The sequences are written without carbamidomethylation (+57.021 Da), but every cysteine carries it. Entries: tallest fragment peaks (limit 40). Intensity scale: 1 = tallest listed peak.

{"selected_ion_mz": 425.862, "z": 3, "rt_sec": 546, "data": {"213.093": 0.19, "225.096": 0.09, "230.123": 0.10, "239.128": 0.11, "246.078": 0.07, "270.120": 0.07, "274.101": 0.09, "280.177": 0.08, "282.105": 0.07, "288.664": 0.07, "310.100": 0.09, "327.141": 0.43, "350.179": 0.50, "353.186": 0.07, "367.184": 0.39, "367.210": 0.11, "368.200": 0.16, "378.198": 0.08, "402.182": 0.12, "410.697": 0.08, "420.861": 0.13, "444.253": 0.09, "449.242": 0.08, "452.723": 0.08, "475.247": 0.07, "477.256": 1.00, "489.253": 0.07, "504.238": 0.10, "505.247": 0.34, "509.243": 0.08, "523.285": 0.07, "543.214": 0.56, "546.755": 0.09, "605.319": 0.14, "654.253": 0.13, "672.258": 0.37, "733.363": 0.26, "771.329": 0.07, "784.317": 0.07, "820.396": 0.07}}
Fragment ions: 270.120 -> y3 +GGH, 327.141 -> y4 +G, 543.214 -> y6 +SE, 672.258 -> y7 +E, 771.329 -> y8 +V, 368.200 -> b4, 505.247 -> b5 +H, 733.363 -> b7 +VE, 367.184 -> b7^2+, 820.396 -> b8 +S, 410.697 -> b8^2+, 654.253 -> y7-H2O, 350.179 -> b4-H2O, 402.182 -> b8-NH3^2+, 477.256 -> a5, 274.101 -> internal SEG
Suggested sequence: QGIS[Dehydrated]HVESEGGGH
Posterior probability: 80%

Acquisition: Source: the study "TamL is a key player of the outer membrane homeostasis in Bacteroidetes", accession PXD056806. The sample was obtained from Flavobacterium johnsoniae. Experimental condition: medium: CYE medium. Digestion of the proteins employed trypsin. Spectra were acquired on timsTOF Pro.